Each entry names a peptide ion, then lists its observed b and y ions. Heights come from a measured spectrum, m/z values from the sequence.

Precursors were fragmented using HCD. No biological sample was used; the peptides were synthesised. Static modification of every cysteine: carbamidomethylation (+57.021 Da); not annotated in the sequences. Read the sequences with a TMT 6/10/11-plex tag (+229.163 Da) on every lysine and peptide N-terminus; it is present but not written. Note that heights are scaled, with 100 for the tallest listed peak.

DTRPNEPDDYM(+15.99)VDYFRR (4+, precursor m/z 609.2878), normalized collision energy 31
897.396   26 b13++
790.348   16 b11++
756.379   5 y5+
754.011   11 b16+++
746.830   16 y11++
716.831   37 b10++
697.318   42 y16+++
640.790   11 y9++
635.299   100 b9++
583.277   32 y8++
577.786   26 b8++
471.746   16 b6++
345.197   58 b1+
321.180   95 y4++
301.677   11 b3++
175.119   21 y1+

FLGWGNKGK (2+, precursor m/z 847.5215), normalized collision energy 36
1317.804   59 y8+
1261.746   13 b7+
1204.720   93 y7+
1147.699   23 y6+
961.620   67 y5+
904.598   12 y4+
790.445   11 b5+
733.423   24 b4+
659.887   13 b8++
659.406   32 y8++
631.377   8 b7++
602.864   22 y7++
574.353   13 y6++
547.344   48 b3+
490.323   53 b2+
481.313   13 y5++
433.297   27 y2+
377.239   100 b1+
376.276   24 y1+

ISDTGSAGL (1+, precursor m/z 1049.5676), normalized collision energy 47
790.414   2 b6+
703.382   10 b5+
646.361   10 b4+
545.313   100 b3+
430.286   36 b2+
343.254   75 b1+
189.123   9 y2+
132.102   7 y1+

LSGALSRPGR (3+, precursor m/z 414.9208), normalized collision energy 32
900.501   11 y9+
813.469   3 y8+
758.461   7 b6+
685.410   4 y6+
671.429   19 b5+
572.326   5 y5+
558.345   100 b4+
534.822   13 b9++
487.308   44 b3+
485.294   4 y4+
457.785   14 b7++
450.754   32 y9++
430.286   7 b2+
407.238   5 y8++
343.254   7 b1+
343.209   2 y6++
329.193   51 y3+
243.151   2 y4++
232.140   3 y2+
175.119   44 y1+
165.100   4 y3++

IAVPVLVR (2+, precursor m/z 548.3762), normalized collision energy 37
921.633   14 b7+
822.565   41 b6+
753.498   64 y7+
709.481   67 b5+
682.461   13 y6+
610.413   5 b4+
583.393   34 y5+
513.360   100 b3+
414.291   44 b2+
387.271   4 y3+
343.254   32 b1+
274.187   6 y2+
175.119   78 y1+

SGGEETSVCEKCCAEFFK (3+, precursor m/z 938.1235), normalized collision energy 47
1265.552   7 b10+
1190.554   3 y7+
1136.509   11 b9+
1030.523   5 y6+
976.478   13 b8+
877.410   44 b7+
870.492   6 y5+
799.455   11 y4+
790.378   32 b6+
689.330   62 b5+
670.413   24 y3+
560.288   73 b4+
523.344   40 y2+
431.245   40 b3+
376.276   100 y1+
374.224   33 b2+
317.202   65 b1+

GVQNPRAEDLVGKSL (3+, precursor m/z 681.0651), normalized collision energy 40
1655.928   1 y13+
1465.796   2 b12+
1408.775   2 b11+
1309.706   2 b10+
1196.622   9 b9+
1160.672   7 y9+
1089.635   3 y8+
1081.595   2 b8+
960.593   7 y7+
881.515   1 b6+
878.002   5 y14++
845.566   29 y6+
828.468   2 y13++
764.438   2 y12++
732.482   23 y5+
725.414   3 b5+
707.417   8 y11++
704.891   6 b11++
655.357   8 b10++
633.413   48 y4+
628.362   70 b4+
598.815   100 b9++
576.392   9 y3+
541.301   16 b8++
514.319   37 b3+
476.780   2 b7++
441.261   20 b6++
386.260   29 b2+
287.192   21 b1+
219.134   3 y2+
132.102   2 y1+

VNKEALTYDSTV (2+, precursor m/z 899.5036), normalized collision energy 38
1492.841   3 b9+
1469.769   1 y11+
1214.751   3 b7+
1113.703   6 b6+
1000.619   8 b5+
929.582   9 b4+
840.964   5 b11++
800.539   3 b3+
790.440   19 b10++
746.924   100 b9++
689.411   12 b8++
607.879   45 b7++
557.355   44 b6++
443.282   4 b2+
329.239   11 b1+
219.134   8 y2+

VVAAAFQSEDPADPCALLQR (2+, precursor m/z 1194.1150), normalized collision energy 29
1959.923   3 y18+
1888.886   3 y17+
1817.849   3 y16+
1746.812   5 y15+
1599.743   3 y14+
1530.764   36 b13+
1471.685   6 y13+
1415.737   2 b12+
1384.653   2 y12+
1255.610   5 y11+
1247.647   41 b10+
1140.583   46 y10+
1132.620   5 b9+
1003.577   3 b8+
972.493   3 y8+
916.545   10 b7+
857.466   100 y7+
788.487   11 b6+
641.418   17 b5+
570.381   14 b4+
499.344   13 b3+
428.307   11 b2+
416.262   2 y3+
329.239   13 b1+
303.178   2 y2+
175.119   3 y1+

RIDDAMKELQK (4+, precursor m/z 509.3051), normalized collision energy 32
829.969   3 b10++
824.971   2 y10++
765.939   2 b9++
746.461   8 y4+
729.409   3 b4+
710.915   74 y8++
709.397   7 b8++
653.402   90 y7++
644.876   2 b7++
617.883   10 y6++
617.418   16 y3+
553.648   8 b10+++
552.363   18 y5++
510.962   15 b9+++
504.334   31 y2+
474.279   2 y8+++
473.267   33 b8+++
466.247   3 b6++
430.253   8 b7+++
400.727   7 b5++
376.276   20 y1+
365.208   98 b4++
309.213   2 y3++
307.695   100 b3++
252.671   2 y2++
193.639   3 b1++

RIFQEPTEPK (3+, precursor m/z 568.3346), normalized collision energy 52
903.525   5 b5+
800.472   2 y5+
774.482   8 b4+
703.419   4 y4+
646.424   24 b3+
602.371   6 y3+
500.793   11 b6++
499.355   5 b2+
473.328   100 y2+
452.266   10 b5++
387.745   16 b4++
386.271   34 b1+
376.276   71 y1+
323.716   9 b3++
250.181   5 b2++
237.168   8 y2++
193.639   32 b1++

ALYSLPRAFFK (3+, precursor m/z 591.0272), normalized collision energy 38
1194.720   2 y8+
994.604   5 y6+
777.471   54 b5+
741.450   57 y4+
735.937   46 y10++
698.403   7 b10++
679.395   32 y9++
670.413   47 y3+
664.387   100 b4+
624.869   9 b9++
597.863   22 y8++
577.355   62 b3+
554.347   13 y7++
551.335   8 b8++
523.344   78 y2+
515.816   53 b7++
497.805   36 y6++
414.291   68 b2+
376.276   80 y1+
335.710   3 y3++
301.207   88 b1+
262.176   3 y2++

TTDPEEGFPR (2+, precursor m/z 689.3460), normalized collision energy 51
959.452   1 b7+
902.430   2 b6+
831.400   23 y7+
773.388   11 b5+
734.347   2 y6+
644.345   5 b4+
605.304   13 y5+
547.292   100 b3+
476.262   30 y4+
432.266   16 b2+
419.240   4 y3+
331.218   28 b1+
272.172   37 y2+
175.119   46 y1+

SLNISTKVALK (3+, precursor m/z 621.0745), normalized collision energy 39
773.011   25 y10++
744.445   25 b5+
743.474   25 b10++
716.469   50 y9++
686.932   62 b9++
659.465   75 y4+
657.413   38 b4+
651.413   62 b8++
602.905   62 y7++
601.879   88 b7++
560.397   100 y3+
559.389   38 y6++
544.329   88 b3+
508.865   25 y5++
489.360   62 y2+
430.286   38 b2+
376.276   100 y1+
317.202   75 b1+